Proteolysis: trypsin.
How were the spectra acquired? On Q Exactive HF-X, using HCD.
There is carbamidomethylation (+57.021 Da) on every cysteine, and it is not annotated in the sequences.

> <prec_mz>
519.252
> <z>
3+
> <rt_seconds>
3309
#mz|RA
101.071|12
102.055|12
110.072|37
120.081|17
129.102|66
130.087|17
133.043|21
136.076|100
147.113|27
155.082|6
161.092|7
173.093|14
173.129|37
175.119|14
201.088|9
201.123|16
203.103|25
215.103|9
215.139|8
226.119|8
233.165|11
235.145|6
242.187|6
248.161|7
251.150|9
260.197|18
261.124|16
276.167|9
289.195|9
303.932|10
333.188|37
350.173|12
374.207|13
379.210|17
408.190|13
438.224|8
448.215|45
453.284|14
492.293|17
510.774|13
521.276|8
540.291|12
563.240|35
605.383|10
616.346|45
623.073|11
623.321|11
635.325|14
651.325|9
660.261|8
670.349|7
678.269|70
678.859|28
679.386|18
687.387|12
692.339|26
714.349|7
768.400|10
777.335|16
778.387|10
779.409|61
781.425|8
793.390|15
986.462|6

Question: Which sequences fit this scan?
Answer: KGPGLYYVDDN[Deamidated]GTR (prob. 0.99)

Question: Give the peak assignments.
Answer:
136.076  imm(Y)
175.119  y1
276.167  y2
333.188  y3
448.215  y4
453.284  b5
563.240  y5
616.346  b6
660.261  y6-H2O
678.269  y6
777.335  y7
779.409  b7